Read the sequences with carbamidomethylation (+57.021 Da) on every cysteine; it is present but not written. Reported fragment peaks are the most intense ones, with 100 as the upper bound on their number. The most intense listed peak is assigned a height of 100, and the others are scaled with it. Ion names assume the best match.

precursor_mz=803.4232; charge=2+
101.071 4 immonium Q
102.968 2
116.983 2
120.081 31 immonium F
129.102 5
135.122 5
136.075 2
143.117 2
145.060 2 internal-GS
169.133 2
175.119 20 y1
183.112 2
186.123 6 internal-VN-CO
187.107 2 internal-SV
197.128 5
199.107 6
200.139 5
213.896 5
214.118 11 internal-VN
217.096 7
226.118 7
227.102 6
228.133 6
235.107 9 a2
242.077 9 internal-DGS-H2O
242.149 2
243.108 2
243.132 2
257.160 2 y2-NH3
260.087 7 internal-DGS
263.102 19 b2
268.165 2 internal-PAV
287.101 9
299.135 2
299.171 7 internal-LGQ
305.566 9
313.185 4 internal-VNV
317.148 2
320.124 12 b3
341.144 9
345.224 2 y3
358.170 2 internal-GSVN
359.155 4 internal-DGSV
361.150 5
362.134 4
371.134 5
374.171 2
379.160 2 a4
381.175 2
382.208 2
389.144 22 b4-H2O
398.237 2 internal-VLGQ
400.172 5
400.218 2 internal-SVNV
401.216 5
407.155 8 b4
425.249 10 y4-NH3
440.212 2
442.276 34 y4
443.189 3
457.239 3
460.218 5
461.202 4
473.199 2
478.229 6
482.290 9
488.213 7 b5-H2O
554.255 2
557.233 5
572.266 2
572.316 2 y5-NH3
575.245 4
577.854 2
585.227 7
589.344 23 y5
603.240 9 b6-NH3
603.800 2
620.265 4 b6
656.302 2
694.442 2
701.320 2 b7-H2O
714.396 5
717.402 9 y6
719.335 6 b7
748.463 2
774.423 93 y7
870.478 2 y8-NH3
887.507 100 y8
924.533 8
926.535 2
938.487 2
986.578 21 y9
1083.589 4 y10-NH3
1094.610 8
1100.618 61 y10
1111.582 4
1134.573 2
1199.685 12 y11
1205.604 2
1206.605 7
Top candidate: FDGSVNVLGQFPAVR, 99%
Modifications: none; Chemical formula: C73H112N20O21; Precursor error: +0.5 ppm; Share of listed intensity explained: 71%; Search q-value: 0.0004; Protein: Collagen alpha-3(VI) chain (Col6a3, E9PWQ3); Position in protein: 841-855; Taxon: Mus musculus; Cleavage: one end was not made by the enzyme; Residues whose order the peaks leave open: F1-D2, A13-V14

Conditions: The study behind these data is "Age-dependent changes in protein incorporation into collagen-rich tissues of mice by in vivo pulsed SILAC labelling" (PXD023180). The origin of the sample is Mus musculus. Sample details: treatment: pulsed SILAC heavy lysine diet. Proteolysis: trypsin. Precursor fragmentation: HCD.